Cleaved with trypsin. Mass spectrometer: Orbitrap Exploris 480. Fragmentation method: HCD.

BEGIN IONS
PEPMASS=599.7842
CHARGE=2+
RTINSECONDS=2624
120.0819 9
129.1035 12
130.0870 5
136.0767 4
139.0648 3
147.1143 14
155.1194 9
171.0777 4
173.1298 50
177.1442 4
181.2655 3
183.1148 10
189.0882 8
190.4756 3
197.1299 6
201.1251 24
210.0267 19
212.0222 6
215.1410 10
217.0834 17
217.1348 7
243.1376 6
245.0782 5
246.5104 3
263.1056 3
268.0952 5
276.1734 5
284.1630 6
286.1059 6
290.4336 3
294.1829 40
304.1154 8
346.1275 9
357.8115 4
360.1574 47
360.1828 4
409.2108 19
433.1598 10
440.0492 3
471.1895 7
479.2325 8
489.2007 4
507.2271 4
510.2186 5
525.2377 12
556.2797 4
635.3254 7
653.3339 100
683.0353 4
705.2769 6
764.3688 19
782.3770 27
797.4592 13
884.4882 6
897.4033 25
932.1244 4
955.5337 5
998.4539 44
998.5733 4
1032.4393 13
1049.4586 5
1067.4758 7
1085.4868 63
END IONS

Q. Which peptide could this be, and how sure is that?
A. ISTDEPFDFK
P(correct): 0.99

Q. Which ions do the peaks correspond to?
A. 120.0819 = immonium F | 129.1035 = y1-H2O | 130.0870 = y1-NH3 | 147.1143 = y1 | 171.0777 = int(ST-H2O) | 173.1298 = a2 | 183.1148 = b2-H2O | 189.0882 = int(ST) | 201.1251 = b2 | 217.0834 = int(TD) | 245.0782 = int(DE) | 263.1056 = int(FD) | 276.1734 = y2-H2O | 284.1630 = b3-H2O | 286.1059 = int(STD-H2O) | 294.1829 = y2 | 304.1154 = int(STD) | 346.1275 = int(TDE) | 360.1574 = int(PFD) | 409.2108 = y3 | 433.1598 = int(STDE) | 489.2007 = int(DEPF) | 507.2271 = int(PFDF) | 556.2797 = y4 | 635.3254 = y5-H2O | 653.3339 = y5 | 764.3688 = y6-H2O | 782.3770 = y6 | 897.4033 = y7 | 998.4539 = y8 | 1067.4758 = y9-H2O | 1085.4868 = y9

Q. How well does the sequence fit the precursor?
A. Theoretical m/z 599.7850; mass error -1.3 ppm.

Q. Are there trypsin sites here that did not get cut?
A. No, none.

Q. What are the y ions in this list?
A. y1, y2, y3, y4, y5, y6, y7, y8 and y9.

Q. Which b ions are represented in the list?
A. b2.